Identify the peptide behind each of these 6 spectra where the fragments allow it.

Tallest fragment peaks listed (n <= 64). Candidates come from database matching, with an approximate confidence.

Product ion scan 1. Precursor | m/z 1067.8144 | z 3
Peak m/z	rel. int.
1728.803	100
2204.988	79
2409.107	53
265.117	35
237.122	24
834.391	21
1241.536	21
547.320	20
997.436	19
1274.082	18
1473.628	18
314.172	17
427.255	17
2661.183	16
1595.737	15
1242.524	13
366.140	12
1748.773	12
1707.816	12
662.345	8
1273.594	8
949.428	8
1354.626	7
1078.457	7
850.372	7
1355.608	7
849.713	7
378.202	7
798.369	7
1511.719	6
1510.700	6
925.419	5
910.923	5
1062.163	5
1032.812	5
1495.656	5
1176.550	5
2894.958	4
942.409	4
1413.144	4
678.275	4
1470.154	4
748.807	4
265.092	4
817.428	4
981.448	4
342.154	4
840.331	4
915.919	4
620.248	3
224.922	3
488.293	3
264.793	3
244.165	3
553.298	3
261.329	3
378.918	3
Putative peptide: no reliable match

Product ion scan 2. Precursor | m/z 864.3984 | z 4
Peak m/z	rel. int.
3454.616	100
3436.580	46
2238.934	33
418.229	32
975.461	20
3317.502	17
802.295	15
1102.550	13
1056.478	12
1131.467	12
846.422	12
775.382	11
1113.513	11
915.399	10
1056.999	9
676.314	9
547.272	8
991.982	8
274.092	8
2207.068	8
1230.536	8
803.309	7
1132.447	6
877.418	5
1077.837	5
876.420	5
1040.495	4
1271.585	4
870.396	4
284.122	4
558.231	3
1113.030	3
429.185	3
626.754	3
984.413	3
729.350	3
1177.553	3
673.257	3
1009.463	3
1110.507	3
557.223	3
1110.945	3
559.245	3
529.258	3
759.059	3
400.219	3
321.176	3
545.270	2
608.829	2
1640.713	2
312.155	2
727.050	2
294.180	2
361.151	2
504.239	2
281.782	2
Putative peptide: HSGFEDELSEVLENQSSQAELKEAVEEPSSK + a sodium ion in place of a proton (+21.982 Da) (site open) (90%)
Labelled peaks:
m/z 321.176: y3+
m/z 418.229: y4+
m/z 547.272: y5+
m/z 676.314: y6+
m/z 775.382: y7+
m/z 846.422: y8+
m/z 975.461: y9+
m/z 608.829: y11++
m/z 991.982: y18++
m/z 1056.478: y19++
m/z 1113.030: y20++
m/z 1009.463: y27+++
m/z 3317.502: y30+
m/z 429.185: b4+
m/z 558.231: b5+
m/z 673.257: b6+
m/z 802.295: b7+
m/z 915.399: b8+
m/z 1131.467: b10+
m/z 1230.536: b11+
m/z 2238.934: b20+
m/z 870.396: b23+++
m/z 400.219: y4-H2O+
m/z 529.258: y5-H2O+
m/z 2207.068: y20-H2O+
m/z 984.413: b9-H2O+
m/z 557.223: b10-H2O++

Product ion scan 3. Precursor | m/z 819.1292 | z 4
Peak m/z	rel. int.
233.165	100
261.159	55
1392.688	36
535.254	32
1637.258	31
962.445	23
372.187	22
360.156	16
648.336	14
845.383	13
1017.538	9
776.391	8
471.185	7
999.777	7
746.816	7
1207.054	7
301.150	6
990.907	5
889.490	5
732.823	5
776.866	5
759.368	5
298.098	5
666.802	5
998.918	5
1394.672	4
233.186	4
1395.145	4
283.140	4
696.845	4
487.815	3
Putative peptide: FLEPFDIDDHQQVHC(cam)PYDQLQIYAN(-nh3)GK (40%)
Labelled peaks:
m/z 301.150: y3+
m/z 372.187: y4+
m/z 535.254: y5+
m/z 648.336: y6+
m/z 776.391: y7+
m/z 889.490: y8+
m/z 1017.538: y9+
m/z 1392.688: y12+
m/z 696.845: y12++
m/z 776.866: y13++
m/z 845.383: y14++
m/z 261.159: b2+
m/z 283.140: y3-H2O+
m/z 759.368: y7-NH3+
m/z 233.165: a2+
m/z 1637.258: p++
m/z 298.098: int. HC(cam)
m/z 360.156: int. PFD

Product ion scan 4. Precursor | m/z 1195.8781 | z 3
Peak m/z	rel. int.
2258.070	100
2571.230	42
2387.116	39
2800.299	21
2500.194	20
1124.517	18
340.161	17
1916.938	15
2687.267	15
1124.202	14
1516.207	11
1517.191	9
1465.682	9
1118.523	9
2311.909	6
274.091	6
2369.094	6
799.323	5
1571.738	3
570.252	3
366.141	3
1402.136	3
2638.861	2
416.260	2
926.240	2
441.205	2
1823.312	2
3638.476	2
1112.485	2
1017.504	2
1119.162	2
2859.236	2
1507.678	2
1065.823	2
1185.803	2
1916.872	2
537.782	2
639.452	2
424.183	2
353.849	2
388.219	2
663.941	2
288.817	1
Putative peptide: SEPNQTENDALEPEDLSQAAEQDEMRLELQR (90%)
Labelled peaks:
m/z 416.260: y3+
m/z 1916.938: y16+
m/z 2258.070: y19+
m/z 2387.116: y20+
m/z 2500.194: y21+
m/z 2571.230: y22+
m/z 2800.299: y24+
m/z 1571.738: y13-NH3+
m/z 2369.094: y20-H2O+
m/z 340.161: int. PNQ
m/z 441.205: int. PNQT
m/z 570.252: int. PNQTE

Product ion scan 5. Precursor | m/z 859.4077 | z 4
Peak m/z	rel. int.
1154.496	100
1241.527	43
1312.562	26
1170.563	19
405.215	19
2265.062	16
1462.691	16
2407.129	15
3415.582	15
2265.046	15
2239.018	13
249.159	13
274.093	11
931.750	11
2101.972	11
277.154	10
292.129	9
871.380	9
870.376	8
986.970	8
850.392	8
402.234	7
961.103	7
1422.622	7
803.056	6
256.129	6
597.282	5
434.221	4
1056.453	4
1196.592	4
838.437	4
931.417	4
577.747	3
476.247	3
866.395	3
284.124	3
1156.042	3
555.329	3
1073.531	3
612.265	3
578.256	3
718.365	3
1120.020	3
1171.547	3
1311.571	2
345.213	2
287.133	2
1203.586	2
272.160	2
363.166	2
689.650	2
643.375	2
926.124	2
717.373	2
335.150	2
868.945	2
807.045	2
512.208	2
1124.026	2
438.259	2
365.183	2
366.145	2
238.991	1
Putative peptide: (cam)-LLRDPADASEAHESSSRGEAGAPGEEDIQGPTK (35%)
Labelled peaks:
m/z 345.213: y3+
m/z 402.234: y4+
m/z 643.375: y6+
m/z 1170.563: y11+
m/z 986.970: y20++
m/z 2101.972: y21+
m/z 2239.018: y22+
m/z 1120.020: y22++
m/z 866.395: y26+++
m/z 555.329: b4+
m/z 838.437: b7+
m/z 1196.592: b11+
m/z 1462.691: b13+
m/z 2265.046: b22+
m/z 807.045: b24+++
m/z 931.417: b27+++
m/z 1124.026: b22-H2O++
m/z 256.129: int. GPT
m/z 284.124: int. DPA
m/z 931.750: b27+++ iso1

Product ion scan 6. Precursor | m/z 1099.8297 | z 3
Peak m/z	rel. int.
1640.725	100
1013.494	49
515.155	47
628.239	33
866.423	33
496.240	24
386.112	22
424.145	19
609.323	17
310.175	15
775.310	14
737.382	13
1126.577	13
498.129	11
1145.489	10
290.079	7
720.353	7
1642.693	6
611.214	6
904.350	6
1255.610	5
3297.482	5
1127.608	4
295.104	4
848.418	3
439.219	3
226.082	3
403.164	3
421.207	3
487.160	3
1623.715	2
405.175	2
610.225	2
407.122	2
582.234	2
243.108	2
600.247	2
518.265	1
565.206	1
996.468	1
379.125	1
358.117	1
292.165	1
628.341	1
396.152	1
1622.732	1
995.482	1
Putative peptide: EQYFIPGTEDYRSKLSGDC(cam)FADLAC(cam)PEK at M+1 (30%)
Labelled peaks:
m/z 403.164: b3-H2O+

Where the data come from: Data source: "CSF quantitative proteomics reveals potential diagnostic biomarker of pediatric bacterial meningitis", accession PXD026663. The sample was taken from Homo sapiens. CSF 50 ul, RapigestSF denaturation, DTT reduction, IAM alkylation, overnight trypsin digestion, desalting; nanoLC (EASY-nLC 1000) Q Exactive Plus, 120 min gradient, DDA HCD. The peptides come from proteins digested with trypsin. Peaks come from MaxQuant's processed lists, in which most multiply charged fragments are given as 1+.